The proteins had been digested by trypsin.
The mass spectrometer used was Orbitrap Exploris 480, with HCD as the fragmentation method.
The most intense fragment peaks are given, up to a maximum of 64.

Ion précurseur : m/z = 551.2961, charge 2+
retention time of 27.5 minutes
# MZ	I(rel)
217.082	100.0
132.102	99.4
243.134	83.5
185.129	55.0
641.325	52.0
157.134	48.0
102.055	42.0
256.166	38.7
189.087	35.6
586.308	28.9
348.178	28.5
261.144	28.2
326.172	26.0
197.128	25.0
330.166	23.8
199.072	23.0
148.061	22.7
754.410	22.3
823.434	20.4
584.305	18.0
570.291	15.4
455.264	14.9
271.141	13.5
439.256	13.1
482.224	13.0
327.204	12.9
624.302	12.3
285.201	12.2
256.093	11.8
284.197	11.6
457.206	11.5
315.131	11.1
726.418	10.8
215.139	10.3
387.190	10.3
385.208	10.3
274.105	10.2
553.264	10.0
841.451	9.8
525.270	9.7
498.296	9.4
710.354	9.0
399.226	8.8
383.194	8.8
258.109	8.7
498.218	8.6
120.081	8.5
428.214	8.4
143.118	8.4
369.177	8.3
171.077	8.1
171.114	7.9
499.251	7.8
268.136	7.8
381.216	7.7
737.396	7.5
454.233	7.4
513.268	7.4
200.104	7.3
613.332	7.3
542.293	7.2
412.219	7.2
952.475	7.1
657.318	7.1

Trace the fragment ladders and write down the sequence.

The precursor at m/z 551.2961 with charge 2+ has a neutral mass of 1100.578 Da.

y ladder as read from the C-terminus, with water plus a proton (19.018) as the base:
y1 132.102: +113.084 = L/I
y2 261.144: +129.042 = E
y3 348.178: +87.034 = S
Subtract the last y ion from the whole peptide (MH+): 753.41 = an open gap

Reading the b ions from the N-terminus, with a proton (1.007) as the start:
b2 185.129: +184.122 = a gap consistent with A + L/I
b3 256.166: +71.037 = A
b4 327.204: +71.038 = A
b5 455.264: +128.060 = Q
b6 584.305: +129.041 = E
b7 641.325: +57.020 = G
b8 754.410: +113.085 = L/I
b9 841.451: +87.041 = S
Step from the final b ion to the whole peptide (MH+ - H2O): 242.12 = a gap consistent with E + L/I, or K + N

Putting the steps together: [184.122 Da]AAQEGLSEL. This is not a full sequence. Read L as L or I.

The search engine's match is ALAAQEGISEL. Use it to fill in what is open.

The gap of 184.122 is AL, calculated 184.121.
Whole peptide: calculated 1100.571 Da, measured 1100.578.

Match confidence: 0.99
Identified fragments: E immonium at 102.055, y1 at 132.102, int GI-28 at 143.118, a2 at 157.134, int GI at 171.114, b2 at 185.129, int SE-28 at 189.087, int SE-18 at 199.072, int AQ at 200.104, int SE at 217.082, y2-18 at 243.134, b3 at 256.166, int QE at 258.109, y2 at 261.144, int AAQ at 271.141, int QEG at 315.131, b4 at 327.204, y3-18 at 330.166, y3 at 348.178, int EGIS at 387.190, int QEGI at 428.214, b5 at 455.264, prec-18^2 at 542.293, b6 at 584.305, a7 at 613.332, b7-17 at 624.302, b7 at 641.325, a8 at 726.418, b8 at 754.410, b9-18 at 823.434, b9 at 841.451, b10-18 at 952.475